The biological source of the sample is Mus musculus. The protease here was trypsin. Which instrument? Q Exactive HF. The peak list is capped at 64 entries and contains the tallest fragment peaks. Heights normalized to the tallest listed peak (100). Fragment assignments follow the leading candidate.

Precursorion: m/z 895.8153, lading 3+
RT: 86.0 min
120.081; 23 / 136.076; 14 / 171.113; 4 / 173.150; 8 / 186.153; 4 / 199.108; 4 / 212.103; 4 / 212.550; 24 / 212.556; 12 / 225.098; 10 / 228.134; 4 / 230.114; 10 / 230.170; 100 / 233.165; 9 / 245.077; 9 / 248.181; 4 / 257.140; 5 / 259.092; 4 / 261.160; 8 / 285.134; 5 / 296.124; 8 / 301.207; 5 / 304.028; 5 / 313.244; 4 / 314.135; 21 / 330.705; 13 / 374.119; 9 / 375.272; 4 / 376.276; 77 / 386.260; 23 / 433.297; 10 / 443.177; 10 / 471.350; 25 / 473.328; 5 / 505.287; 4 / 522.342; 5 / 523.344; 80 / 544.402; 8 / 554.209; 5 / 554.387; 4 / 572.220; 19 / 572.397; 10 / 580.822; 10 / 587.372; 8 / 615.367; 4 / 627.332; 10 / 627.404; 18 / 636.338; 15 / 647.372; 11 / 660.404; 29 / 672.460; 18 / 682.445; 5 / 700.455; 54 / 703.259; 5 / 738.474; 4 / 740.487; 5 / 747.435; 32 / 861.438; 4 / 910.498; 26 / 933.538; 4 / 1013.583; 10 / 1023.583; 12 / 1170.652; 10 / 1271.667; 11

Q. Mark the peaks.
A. {"y1 +K[TMT6plex]": 376.28, "y2 +F": 523.34, "y3 +H": 660.40, "y3 2+": 330.71, "y4 +S": 747.44, "y5 +Y": 910.50, "y6 +I": 1023.58, "y7 +F": 1170.65, "b2 +LK[TMT6plex]": 471.35, "b3 +T": 572.40, "b4 +Q": 700.46, "b7 +PTD": 1013.58, "b9 +EE": 1271.67, "b9 2+": 636.34, "b3-H2O": 554.39, "b4-H2O": 682.45, "b9-H2O 2+": 627.33, "a3": 544.40, "a4": 672.46, "PT-CO internal": 171.11, "PT internal": 199.11, "TQ-H2O internal": 212.10, "SH internal": 225.10, "TQ internal": 230.11, "LF-CO internal": 233.17, "DE internal": 245.08, "HF-CO internal": 257.14, "EE internal": 259.09, "LF internal": 261.16, "HF internal": 285.13, "PTD-H2O internal": 296.12, "PTD internal": 314.14, "DEE internal": 374.12, "PTDE internal": 443.18, "MLFI internal": 505.29, "PTDEE internal": 572.22, "K[TMT6plex]TQ internal": 587.37, "PTDEEM internal": 703.26, "imm(F)": 120.08, "imm(Y)": 136.08, "tag ion": 230.17}

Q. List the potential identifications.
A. LK[TMT6plex]TQPTDEEMLFIYSHFK[TMT6plex]
Reliability: 99%

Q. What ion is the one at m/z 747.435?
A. For m/z 747.435, the assignment is y4: the last 4 residues (SHFK), charge 1+.

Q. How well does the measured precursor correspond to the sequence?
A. The theoretical m/z is 895.8169, which gives an error of -1.8 ppm.